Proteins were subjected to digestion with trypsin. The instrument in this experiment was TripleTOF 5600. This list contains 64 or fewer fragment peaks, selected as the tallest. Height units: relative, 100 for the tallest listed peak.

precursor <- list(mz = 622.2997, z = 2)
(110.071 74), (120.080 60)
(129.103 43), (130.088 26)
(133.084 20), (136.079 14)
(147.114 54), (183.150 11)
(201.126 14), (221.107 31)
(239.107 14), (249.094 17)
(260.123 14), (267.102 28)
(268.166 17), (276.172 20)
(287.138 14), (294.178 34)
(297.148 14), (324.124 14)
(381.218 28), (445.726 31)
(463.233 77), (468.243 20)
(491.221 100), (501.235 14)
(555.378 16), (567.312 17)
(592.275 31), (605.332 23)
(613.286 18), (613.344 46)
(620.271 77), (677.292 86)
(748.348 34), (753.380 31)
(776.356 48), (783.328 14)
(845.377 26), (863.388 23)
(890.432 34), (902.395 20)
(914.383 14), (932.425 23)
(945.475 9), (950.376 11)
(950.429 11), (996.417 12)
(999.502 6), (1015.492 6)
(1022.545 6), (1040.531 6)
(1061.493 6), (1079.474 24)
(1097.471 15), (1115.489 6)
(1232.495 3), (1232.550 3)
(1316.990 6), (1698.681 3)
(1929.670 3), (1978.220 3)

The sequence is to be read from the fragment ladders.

Precursor: m/z 622.2997; charge: 2+; neutral mass: 1242.585 Da.

The y ions, taken from the C-terminus, build up from water plus a proton (19.018):
y1 147.114: +128.096 = K
y2 294.178: +147.064 = F
y3 381.218: +87.040 = S
y4 468.243: +87.025 = S
y5 567.312: +99.069 = V
y? 753.380: +186.068 = a gap that could be W, or A + D, or E + G
y? 890.432: +137.052 = H
Step from the final y ion to the whole peptide (MH+): 353.16 = a gap (residues unknown)

b series, reading in from the N-terminus, initial value a proton (1.007):
b? 491.221: +490.214 = a gap (residues unknown)
b? 620.271: +129.050 = E
b? 677.292: +57.021 = G
b? 776.356: +99.064 = V
b? 863.388: +87.032 = S
b? 950.429: +87.041 = S
MH+ less water exceeds the last b ion by 275.15, corresponding to a gap that could be F + K

The steps fix [353.16 Da]HEGVSSFK, where a mass stands for residues that they leave open.

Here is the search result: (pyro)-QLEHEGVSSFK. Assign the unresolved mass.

(pyro)-QLE accounts for the 353.16 gap (calc. 353.159).
Total: 1242.588 Da calculated, 1242.585 Da from the precursor.

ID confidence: 99%
Explained peaks: y1 147.11; y2 294.18; y3 381.22; y4 468.24; y5 567.31; y7 753.38; y8 890.43; y8 2+ 445.73; b4 491.22; b5 620.27; b6 677.29; b7 776.36; b8 863.39; b9 950.43; b10 1097.47; y1-H2O 129.10; y1-NH3 130.09; y2-H2O 276.17; y9-H2O 2+ 501.24; b8-H2O 845.38; b9-H2O 932.43; b10-H2O 1079.47; a4 463.23; a5 592.28; p-H2O 2+ 613.29; imm(H) 110.07; imm(F) 120.08